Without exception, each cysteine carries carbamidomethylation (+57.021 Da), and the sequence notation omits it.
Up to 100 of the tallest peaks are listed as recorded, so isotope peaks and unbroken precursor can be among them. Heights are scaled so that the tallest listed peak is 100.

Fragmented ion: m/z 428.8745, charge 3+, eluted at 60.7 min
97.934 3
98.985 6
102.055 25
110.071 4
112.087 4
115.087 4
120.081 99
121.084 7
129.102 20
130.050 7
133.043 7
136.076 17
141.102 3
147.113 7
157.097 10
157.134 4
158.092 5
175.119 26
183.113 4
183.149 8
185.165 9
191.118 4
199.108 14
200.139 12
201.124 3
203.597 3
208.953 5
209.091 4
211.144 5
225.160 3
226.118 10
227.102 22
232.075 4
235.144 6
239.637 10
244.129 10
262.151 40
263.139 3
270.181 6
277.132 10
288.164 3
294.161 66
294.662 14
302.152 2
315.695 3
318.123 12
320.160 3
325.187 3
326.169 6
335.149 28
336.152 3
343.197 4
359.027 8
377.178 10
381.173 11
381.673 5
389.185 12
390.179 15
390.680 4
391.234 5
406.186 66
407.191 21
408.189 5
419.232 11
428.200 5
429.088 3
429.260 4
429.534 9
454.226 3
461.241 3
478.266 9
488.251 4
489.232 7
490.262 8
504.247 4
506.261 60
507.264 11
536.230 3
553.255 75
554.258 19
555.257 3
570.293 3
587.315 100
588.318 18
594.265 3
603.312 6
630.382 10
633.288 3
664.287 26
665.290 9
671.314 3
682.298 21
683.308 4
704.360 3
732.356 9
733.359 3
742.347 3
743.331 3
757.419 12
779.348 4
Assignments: 175.119 y(1), 335.149 y(2), 406.186 y(3), 203.597 y(3)^2, 553.255 y(4), 277.132 y(4)^2, 682.298 y(5), 779.348 y(6), 390.179 y(6)^2, 244.129 b(2), 506.261 b(4), 603.312 b(5), 732.356 b(6), 158.092 y(1)-NH3, 318.123 y(2)-NH3, 536.230 y(4)-NH3, 664.287 y(5)-H2O, 381.173 y(6)-H2O^2, 226.118 b(2)-H2O, 227.102 b(2)-NH3, 389.185 b(3)-H2O, 488.251 b(4)-H2O, 489.232 b(4)-NH3, 478.266 a(4), 704.360 a(6), 232.075 AC internal, 235.144 YV-CO internal, 263.139 YV internal, 326.169 VPE internal, 391.234 KYV internal, 102.055 immonium E, 112.087 immonium R-NH3, 120.081 immonium F, 133.043 immonium C(cam), 136.076 immonium Y, 121.084 immonium F iso1, 336.152 y(2) iso1, 381.673 y(6)-H2O^2 iso1, 390.680 y(6)^2 iso1, 407.191 y(3) iso1, 507.264 b(4) iso1, 554.258 y(4) iso1, 555.257 y(4) iso2, 665.290 y(5)-H2O iso1, 733.359 b(6) iso1
Call: DKYVPEFACR (confident)
Modifications: only the fixed ones; Intensity explained: 58%; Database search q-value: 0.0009; Taxon: Nematostella vectensis

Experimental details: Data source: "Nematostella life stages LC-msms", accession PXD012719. Organism: Nematostella vectensis. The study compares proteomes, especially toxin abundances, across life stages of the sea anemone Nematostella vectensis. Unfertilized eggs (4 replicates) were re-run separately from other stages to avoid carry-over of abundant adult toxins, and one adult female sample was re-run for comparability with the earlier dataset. The digesting enzyme was trypsin. How were the spectra acquired? On Q Exactive, using HCD.